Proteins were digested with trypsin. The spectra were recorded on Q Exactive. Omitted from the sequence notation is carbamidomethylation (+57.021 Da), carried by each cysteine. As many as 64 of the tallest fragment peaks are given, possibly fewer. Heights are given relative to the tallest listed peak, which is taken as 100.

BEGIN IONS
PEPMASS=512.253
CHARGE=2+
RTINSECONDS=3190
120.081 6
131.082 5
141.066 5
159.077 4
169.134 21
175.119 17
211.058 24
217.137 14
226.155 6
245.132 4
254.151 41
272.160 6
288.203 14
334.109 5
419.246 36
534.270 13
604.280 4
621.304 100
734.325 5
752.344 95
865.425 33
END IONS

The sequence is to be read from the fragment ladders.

The precursor has m/z 512.253 and charge 2+, which gives a neutral mass of 1022.491 Da.

Here is the y series, read from the C-terminus and starting from water plus a proton (19.018):
y1 175.119: +156.101 = R
y2 288.203: +113.084 = L/I
y3 419.246: +131.043 = M
y4 534.270: +115.024 = D
y5 621.304: +87.034 = S
y6 752.344: +131.040 = M
y7 865.425: +113.081 = L/I
From: last y ion; to: whole peptide (MH+); difference: 158.07 = a gap, perhaps A + S, or G + T

The b series is read from the N-terminus and starts from a proton (1.007):
b2 159.077: +158.070 = a gap, perhaps A + S, or G + T
b3 272.160: +113.083 = L/I

Reading, N- to C-terminus: <158.070>LMSDMLR (unresolved stretches are given as masses). L = Leu or Ile.

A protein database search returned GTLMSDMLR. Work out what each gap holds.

GT accounts for the 158.070 gap (calc. 158.069).
Calculated mass 1022.489 Da; observed 1022.491 Da.

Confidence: 99%
Marked peaks:
- a_2, 131.082
- b_2-H2O, 141.066
- b_2, 159.077
- y_1, 175.119
- int. LM-CO, 217.137
- int. LM, 245.132
- b_3-H2O, 254.151
- b_3, 272.160
- y_2, 288.203
- int. MSD, 334.109
- y_3, 419.246
- y_4, 534.270
- y_5-NH3, 604.280
- y_5, 621.304
- y_6-H2O, 734.325
- y_6, 752.344
- y_7, 865.425